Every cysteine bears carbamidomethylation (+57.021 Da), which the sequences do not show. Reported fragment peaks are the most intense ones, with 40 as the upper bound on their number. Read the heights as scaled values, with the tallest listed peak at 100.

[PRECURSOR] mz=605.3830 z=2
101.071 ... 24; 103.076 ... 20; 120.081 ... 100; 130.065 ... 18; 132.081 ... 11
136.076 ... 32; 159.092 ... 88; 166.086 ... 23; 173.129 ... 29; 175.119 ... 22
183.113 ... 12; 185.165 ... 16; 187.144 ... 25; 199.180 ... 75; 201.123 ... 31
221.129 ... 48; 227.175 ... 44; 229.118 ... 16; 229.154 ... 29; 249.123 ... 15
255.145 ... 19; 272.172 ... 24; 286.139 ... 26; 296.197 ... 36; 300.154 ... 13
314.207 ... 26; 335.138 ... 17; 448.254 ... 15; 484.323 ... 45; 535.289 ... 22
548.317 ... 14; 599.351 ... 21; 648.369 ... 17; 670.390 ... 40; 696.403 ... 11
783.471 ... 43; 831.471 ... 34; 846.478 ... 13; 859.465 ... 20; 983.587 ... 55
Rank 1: LLSILADVLPR
Confidence: 99%
Monoisotopic mass: 1208.7493 Da
Precursor mass error: +1.8 ppm
Share of listed intensity explained: 41%
Backbone bonds with an ion: 8 of 10
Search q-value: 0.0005
Measured neutral mass: 1208.751 Da
Order not fixed by the main ion series: V8-L9
Fragment ions:
m/z 175.119: y1
m/z 272.172: y2
m/z 484.323: y4
m/z 599.351: y5
m/z 670.390: y6
m/z 783.471: y7
m/z 983.587: y9
m/z 227.175: b2
m/z 314.207: b3
m/z 255.145: y2-NH3
m/z 296.197: b3-H2O
m/z 199.180: a2
m/z 286.139: int ADV
m/z 300.154: int LAD

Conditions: Sample from Synechococcus elongatus PCC 7942 = FACHB-805. The sample: strain: PCC 7942; material: isolated thylakoid membranes; genotype: wild type; medium: BG11; treatment: growth light (40 µmol photons m-2 s-1); time: 14 days. Digestion protease: trypsin. What were the spectra measured on? Q Exactive.